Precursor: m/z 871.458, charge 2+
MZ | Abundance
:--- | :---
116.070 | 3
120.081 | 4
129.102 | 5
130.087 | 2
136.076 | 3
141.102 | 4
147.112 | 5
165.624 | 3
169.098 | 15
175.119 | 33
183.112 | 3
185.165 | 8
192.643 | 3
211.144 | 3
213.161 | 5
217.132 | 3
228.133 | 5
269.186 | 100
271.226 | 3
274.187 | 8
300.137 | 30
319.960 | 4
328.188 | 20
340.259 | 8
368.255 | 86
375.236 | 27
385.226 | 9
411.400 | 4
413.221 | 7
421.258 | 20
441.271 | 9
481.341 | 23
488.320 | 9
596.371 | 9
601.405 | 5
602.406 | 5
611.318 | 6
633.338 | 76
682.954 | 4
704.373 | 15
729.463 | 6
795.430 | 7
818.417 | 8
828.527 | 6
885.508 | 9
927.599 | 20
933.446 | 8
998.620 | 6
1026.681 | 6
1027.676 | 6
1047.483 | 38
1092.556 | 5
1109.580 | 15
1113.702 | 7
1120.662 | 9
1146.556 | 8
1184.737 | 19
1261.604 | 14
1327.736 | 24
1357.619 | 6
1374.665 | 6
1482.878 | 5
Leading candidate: [+42.0106]-ILVLDVNDNAPDFVR
P(correct): 99%
Lower-ranked matches: none in contention
Formula: C78H124N20O25
Cleavages seen: 12 of 14
Measured neutral mass: 1740.901 Da
Order not shown by the fragments: I1-L2, P11-D12
Matched peaks: immonium F 120.08, int AP-28 141.10, int AP 169.10, y1 175.12, int LV-28 185.17, int LV 213.16, b2 269.19, y2 274.19, int VLD 328.19, a3 340.26, b3 368.26, y3 421.26, int LVLD 441.27, b4 481.34, b5 596.37, y5 633.34, y6 704.37, y7 818.42, y8 933.45, y9 1047.48, b10-17 1092.56, b10 1109.58, y10 1146.56, y11 1261.60, y12-17 1357.62, y12 1374.67

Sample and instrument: In terms of species, the sample is from Homo sapiens. The proteins had been digested by trypsin. Fragmented by HCD.